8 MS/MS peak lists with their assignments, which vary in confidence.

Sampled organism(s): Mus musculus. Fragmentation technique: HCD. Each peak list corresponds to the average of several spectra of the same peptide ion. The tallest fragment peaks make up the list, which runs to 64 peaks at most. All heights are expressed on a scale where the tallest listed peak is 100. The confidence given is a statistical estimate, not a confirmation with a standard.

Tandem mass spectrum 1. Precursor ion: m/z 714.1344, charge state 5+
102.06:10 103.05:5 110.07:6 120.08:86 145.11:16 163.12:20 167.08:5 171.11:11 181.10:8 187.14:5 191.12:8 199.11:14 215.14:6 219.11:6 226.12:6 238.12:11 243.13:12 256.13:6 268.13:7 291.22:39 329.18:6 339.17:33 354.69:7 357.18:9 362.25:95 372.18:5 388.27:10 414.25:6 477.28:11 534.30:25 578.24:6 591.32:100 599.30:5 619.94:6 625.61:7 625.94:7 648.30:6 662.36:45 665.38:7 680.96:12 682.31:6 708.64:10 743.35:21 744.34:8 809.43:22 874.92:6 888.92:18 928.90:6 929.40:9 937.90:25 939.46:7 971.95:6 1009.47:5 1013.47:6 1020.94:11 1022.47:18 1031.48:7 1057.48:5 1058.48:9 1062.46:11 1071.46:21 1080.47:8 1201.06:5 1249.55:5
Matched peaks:
y1 +K[iTRAQ4plex] 291.22
y2 +A 362.25
y3 +D 477.28
y4 +G 534.30
y5 +G 591.32
y6 +A 662.36
y7 +F 809.43
b8++ 578.24
b14++ 937.90
b17++ +PST 1080.47
b5-H3PO4++ 354.69
b14-H3PO4++ 888.92
b14-H2O++ 928.90
b16-H2O++ 1020.94
b17-H3PO4++ 1031.48
b17-H2O++ 1071.46
b21-H2O++ 1249.55
TP-CO internal 171.11
TP-H2O internal 181.10
TL-CO internal 187.14
FA-CO internal 191.12
TP internal 199.11
TL internal 215.14
FA internal 219.11
SAP-H2O internal 238.12
LE internal 243.13
SAP internal 256.13
APST internal 357.18
PTGTLE internal 599.30
imm(E) 102.06
imm(H) 110.07
imm(F) 120.08
tag ion 145.11
b14-H2O++ isotope 929.40
Assignment: [iTRAQ4plex]-HRSNS[Phospho]FSDEREFSAPSTPTGTLEFAGGDAK[iTRAQ4plex]
Probability: 0.55
Alternative assignments: [iTRAQ4plex]-HRS[Phospho]NSFSDEREFSAPSTPTGTLEFAGGDAK[iTRAQ4plex] - 0.25; [iTRAQ4plex]-HRSNSFS[Phospho]DEREFSAPSTPTGTLEFAGGDAK[iTRAQ4plex] - 0.05; something else - 0.15
Localization is not certain.

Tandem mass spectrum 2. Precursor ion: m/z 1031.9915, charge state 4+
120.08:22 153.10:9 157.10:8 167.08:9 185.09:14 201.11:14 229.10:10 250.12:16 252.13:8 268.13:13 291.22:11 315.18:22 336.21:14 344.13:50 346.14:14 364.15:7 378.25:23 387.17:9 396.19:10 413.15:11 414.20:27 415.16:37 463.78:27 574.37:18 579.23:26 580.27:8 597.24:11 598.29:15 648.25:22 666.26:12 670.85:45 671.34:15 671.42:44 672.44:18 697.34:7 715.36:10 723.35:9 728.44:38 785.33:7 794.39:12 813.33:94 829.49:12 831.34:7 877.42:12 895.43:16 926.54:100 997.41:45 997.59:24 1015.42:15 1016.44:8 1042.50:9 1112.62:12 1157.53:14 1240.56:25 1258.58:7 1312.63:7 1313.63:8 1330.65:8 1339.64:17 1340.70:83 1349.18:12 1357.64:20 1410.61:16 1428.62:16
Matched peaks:
y1 +K[iTRAQ4plex] 291.22
y2 +S 378.25
y4 +PV 574.37
y5 +P 671.42
y5++ 336.21
y6 +G 728.44
y7 +T 829.49
y8 +P 926.54
y8++ 463.78
y9 +A 997.59
y10 +D 1112.62
y12 +PM 1340.70
y12++ 670.85
y25++ 1349.18
b2 +[iTRAQ4plex]-TS[Phospho] 413.15
b4 +PS 597.24
b6 +SF 831.34
b8 +PS 1015.42
b12 1428.62
b2-H3PO4 315.18
b4-H2O 579.23
b5-H2O 666.26
b6-H2O 813.33
b8-H2O 997.41
b12-H3PO4 1330.65
b12-H2O 1410.61
PS-CO internal 157.10
PS-H2O internal 167.08
PS internal 185.09
PM-CO internal 201.11
PM internal 229.10
PPG internal 252.13
PMD internal 344.13
TFD-H2O internal 346.14
TFD internal 364.15
PSTQ internal 414.20
PMDA internal 415.16
PSPSTQ internal 598.29
imm(F) 120.08
b8 isotope 1016.44
Assignment: [iTRAQ4plex]-TS[Phospho]PSSFPSPSTQPPGPSWTATFDTVPMDAPTGPPVSK[iTRAQ4plex]
Probability: 0.85
Alternative assignments: something else - 0.15
Backbone bonds with an ion: 15 of 36

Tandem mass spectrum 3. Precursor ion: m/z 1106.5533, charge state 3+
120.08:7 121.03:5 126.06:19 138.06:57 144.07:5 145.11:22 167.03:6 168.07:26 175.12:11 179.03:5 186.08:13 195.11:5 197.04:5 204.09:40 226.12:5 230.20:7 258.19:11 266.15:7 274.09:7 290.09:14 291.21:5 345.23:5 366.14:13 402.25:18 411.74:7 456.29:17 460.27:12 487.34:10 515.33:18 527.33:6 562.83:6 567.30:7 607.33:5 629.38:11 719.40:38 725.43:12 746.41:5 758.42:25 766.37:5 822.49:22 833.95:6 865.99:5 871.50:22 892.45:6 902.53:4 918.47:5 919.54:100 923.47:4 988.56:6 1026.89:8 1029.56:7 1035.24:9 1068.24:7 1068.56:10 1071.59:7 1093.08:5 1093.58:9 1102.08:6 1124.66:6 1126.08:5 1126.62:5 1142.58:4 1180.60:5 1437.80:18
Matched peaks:
y1 +R 175.12
y4 +PLA 456.29
y5 +A 527.33
y7 +PT 725.43
y8 +P 822.49
y8++ 411.74
y9 +P 919.54
y9++ 460.27
b1 +[iTRAQ4plex]-L 258.19
b2 +S 345.23
b3 +G 402.25
b4 +I 515.33
b5 +N 629.38
b6 +E 758.42
b7 +I 871.50
b9 +PR 1124.66
b9++ 562.83
y10-H3PO4 988.56
b12-H3PO4 1437.80
b12-H3PO4++ 719.40
b15-H3PO4++ 865.99
a1 230.20
a4 487.34
PP internal 195.11
imm(F) 120.08
tag ion 145.11
Assignment: [iTRAQ4plex]-LSGINEIPRPFS[Phospho]PPVTSNTS[Phospho]PPPTAPLAR
Probability: 0.95
Alternative assignments: none
Backbone bonds with an ion: 14 of 28

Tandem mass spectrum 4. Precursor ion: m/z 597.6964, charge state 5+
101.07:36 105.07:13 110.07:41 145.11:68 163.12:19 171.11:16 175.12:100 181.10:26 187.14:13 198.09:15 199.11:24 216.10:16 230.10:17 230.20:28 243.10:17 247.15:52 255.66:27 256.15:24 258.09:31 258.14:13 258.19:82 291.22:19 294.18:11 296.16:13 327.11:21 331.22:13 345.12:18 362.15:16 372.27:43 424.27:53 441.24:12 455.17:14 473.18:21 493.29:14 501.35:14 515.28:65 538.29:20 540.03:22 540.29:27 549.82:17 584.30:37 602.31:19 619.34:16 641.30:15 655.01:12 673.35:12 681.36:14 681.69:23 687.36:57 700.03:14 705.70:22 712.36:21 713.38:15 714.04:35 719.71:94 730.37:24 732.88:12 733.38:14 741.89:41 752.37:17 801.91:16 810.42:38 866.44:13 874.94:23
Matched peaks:
y1 +R 175.12
y2 +R 331.22
y19+++ 752.37
b1 +[iTRAQ4plex]-I 258.19
b3 +PC[Carbamidomethyl] 515.28
b4 +S 602.31
b5 +Q 730.37
y12-H3PO4++ 713.38
y13-H3PO4++ 741.89
y15-H3PO4++ 874.94
b4-H2O 584.30
b5-H2O 712.36
a1 230.20
GSI internal 258.14
PPT internal 296.16
PC[Carbamidomethyl]S-H2O internal 327.11
PC[Carbamidomethyl]S internal 345.12
PTIE internal 441.24
PC[Carbamidomethyl]SQ internal 473.18
PPTIE internal 538.29
imm(Q) 101.07
imm(H) 110.07
tag ion 145.11
Assignment: [iTRAQ4plex]-IPC[Carbamidomethyl]SQPPTIEHGSINLPRSS[Phospho]EERR
Probability: 0.30
Alternative assignments: [iTRAQ4plex]-IPC[Carbamidomethyl]SQPPTIEHGSINLPRS[Phospho]SEERR - 0.30; [iTRAQ4plex]-IPC[Carbamidomethyl]SQPPTIEHGS[Phospho]INLPRSSEERR - 0.30
Localization is not certain.

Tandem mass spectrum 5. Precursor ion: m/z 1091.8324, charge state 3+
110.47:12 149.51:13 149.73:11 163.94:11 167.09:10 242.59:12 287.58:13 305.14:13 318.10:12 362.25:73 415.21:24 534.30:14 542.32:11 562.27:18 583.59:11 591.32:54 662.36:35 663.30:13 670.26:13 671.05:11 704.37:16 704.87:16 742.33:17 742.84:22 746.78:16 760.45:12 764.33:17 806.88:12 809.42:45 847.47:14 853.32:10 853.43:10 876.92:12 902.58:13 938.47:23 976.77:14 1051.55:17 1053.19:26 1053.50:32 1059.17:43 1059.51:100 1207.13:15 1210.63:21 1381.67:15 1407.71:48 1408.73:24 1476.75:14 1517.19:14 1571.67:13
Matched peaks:
y2 +AK[iTRAQ4plex] 362.25
y4 +GD 534.30
y5 +G 591.32
y6 +A 662.36
y7 +F 809.42
y8 +E 938.47
y9 +L 1051.55
y13 1407.71
y13++ 704.37
b3-H3PO4 415.21
b4-H3PO4 562.27
b6-H3PO4 764.33
b10-H3PO4++ 663.30
b11-H2O++ 746.78
b12-H3PO4++ 742.33
p-H3PO4+++ 1059.17
y13++ isotope 704.87
p-H3PO4+++ isotope 1059.51
y13 isotope 1408.73
Assignment: [iTRAQ4plex]-S[Phospho]NSFSDEREFSAPSTPTGTLEFAGGDAK[iTRAQ4plex]
Probability: 0.50
Alternative assignments: [iTRAQ4plex]-SNS[Phospho]FSDEREFSAPSTPTGTLEFAGGDAK[iTRAQ4plex] - 0.35; [iTRAQ4plex]-SNSFS[Phospho]DEREFSAPSTPTGTLEFAGGDAK[iTRAQ4plex] - 0.05
Localization is not certain.

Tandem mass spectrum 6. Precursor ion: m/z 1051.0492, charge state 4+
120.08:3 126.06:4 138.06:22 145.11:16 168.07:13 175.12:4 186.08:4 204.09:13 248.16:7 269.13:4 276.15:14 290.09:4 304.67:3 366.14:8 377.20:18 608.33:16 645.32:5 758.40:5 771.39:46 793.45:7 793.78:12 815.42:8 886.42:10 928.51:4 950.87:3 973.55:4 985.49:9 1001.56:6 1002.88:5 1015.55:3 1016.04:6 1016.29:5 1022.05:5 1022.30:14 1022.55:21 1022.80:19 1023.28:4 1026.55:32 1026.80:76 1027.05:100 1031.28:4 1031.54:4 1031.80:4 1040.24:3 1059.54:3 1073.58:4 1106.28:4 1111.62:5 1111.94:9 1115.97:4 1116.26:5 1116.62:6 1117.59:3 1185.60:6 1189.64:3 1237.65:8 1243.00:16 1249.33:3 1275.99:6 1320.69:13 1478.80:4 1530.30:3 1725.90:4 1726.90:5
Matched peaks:
y1 +R 175.12
y5 608.33
y5++ 304.67
y6 +Y 771.39
y7 +D 886.42
y8 +V 985.49
y10 +SL 1185.60
b1 +[iTRAQ4plex]-M 276.15
b2 +T 377.20
b5 +PGN 645.32
b6 +L 758.40
b7 +G 815.42
b8 +I 928.51
b21+++ 793.45
y16-H3PO4 1725.90
a1 248.16
p-H3PO4++++ 1026.55
PGN internal 269.13
imm(F) 120.08
tag ion 145.11
b21+++ isotope 793.78
p-H3PO4++++ isotope 1026.80
p-H3PO4++++ 2nd isotope 1027.05
y16-H3PO4 isotope 1726.90
Assignment: [iTRAQ4plex]-MTPGNLGIVFGPTLLRPRPTDATVSLS[Phospho]SLVDYPHQAR
Probability: 0.35
Alternative assignments: [iTRAQ4plex]-MTPGNLGIVFGPTLLRPRPTDATVS[Phospho]LSSLVDYPHQAR - 0.30; [iTRAQ4plex]-MTPGNLGIVFGPTLLRPRPTDAT[Phospho]VSLSSLVDYPHQAR - 0.15; something else - 0.20
Localization is not certain.

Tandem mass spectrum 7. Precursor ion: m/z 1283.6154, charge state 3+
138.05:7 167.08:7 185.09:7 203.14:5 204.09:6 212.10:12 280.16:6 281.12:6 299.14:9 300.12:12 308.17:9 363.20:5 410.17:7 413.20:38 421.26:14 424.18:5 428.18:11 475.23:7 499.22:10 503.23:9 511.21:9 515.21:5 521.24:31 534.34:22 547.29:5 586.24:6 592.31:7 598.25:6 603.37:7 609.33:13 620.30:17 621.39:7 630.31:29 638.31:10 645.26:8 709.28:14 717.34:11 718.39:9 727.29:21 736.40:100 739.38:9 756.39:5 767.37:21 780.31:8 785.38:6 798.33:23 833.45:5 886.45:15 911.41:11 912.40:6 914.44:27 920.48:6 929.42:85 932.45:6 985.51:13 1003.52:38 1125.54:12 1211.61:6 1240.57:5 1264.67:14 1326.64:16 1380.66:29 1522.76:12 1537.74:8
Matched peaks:
y2 +AI 203.14
y6 630.31
y7 +S 717.34
y9 +PD 929.42
y11 +PV 1125.54
y12 +D 1240.57
y15 +PSL 1537.74
b1 +[iTRAQ4plex]-Y 308.17
b2 +L 421.26
b3 +L 534.34
b5 +SD 736.40
b6 +P 833.45
b7 +S 920.48
y9-H2O 911.41
b4-H2O 603.37
b5-H2O 718.39
b8-H3PO4 1003.52
b11-H2O 1380.66
PS-H2O internal 167.08
PS internal 185.09
PN internal 212.10
SPN-H2O internal 281.12
SPN internal 299.14
SDP internal 300.12
LSDP internal 413.20
PGPGD internal 424.18
PNSE internal 428.18
PNSEA internal 499.22
PDSPN internal 511.21
PPGPGD internal 521.24
PDSPNS internal 598.25
PSLDPV internal 609.33
y9-H2O isotope 912.40
Assignment: [iTRAQ4plex]-YLLSDPST[Phospho]PLSPPGPGDVFFPSLDPVPDSPNSEAI
Probability: 0.75
Alternative assignments: [iTRAQ4plex]-YLLSDPSTPLS[Phospho]PPGPGDVFFPSLDPVPDSPNSEAI - 0.10; something else - 0.15
Localization is not certain.

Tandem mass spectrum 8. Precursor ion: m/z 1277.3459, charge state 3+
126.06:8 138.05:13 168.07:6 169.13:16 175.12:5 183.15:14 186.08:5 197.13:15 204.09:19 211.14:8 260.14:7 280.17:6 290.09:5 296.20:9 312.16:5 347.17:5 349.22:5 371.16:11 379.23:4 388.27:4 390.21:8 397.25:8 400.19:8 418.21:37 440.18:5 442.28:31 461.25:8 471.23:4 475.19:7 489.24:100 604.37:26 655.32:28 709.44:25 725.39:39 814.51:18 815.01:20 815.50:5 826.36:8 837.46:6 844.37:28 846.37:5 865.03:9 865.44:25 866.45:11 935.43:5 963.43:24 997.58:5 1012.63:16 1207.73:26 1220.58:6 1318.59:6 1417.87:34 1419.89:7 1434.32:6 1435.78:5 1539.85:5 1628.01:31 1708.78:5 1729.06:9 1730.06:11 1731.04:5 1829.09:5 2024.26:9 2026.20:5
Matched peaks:
y1 +R 175.12
y4 +PGL 442.28
y7 +PGE 725.39
y10 +PLK[iTRAQ4plex] 1207.73
y10++ 604.37
y12 +PL 1417.87
y12++ 709.44
y14 +PL 1628.01
y14++ 814.51
y15 +T 1729.06
y15++ 865.03
y18 +PVV 2024.26
y18++ 1012.63
y27++ 1434.32
b1 +[iTRAQ4plex]-D 260.14
b2 +S 347.17
b3 +A 418.21
b4 +A 489.24
b8 963.43
b3-H2O 400.19
b4-H2O 471.23
b6-H3PO4 655.32
a3 390.21
a4 461.25
a8 935.43
PV-CO internal 169.13
PI-CO internal 183.15
PV internal 197.13
PI internal 211.14
PVV internal 296.20
DPV internal 312.16
PASD internal 371.16
PIPA internal 379.23
PVVT internal 397.25
PS[Phospho]PI internal 475.19
y14++ isotope 815.01
y14++ 2nd isotope 815.50
y15 isotope 1730.06
y15 2nd isotope 1731.04
Assignment: [iTRAQ4plex]-DSAAPS[Phospho]PIPASDSLSADPVVTPLPLPLK[iTRAQ4plex]PGEPGLR
Probability: 0.90
Alternative assignments: none
Backbone bonds with an ion: 13 of 34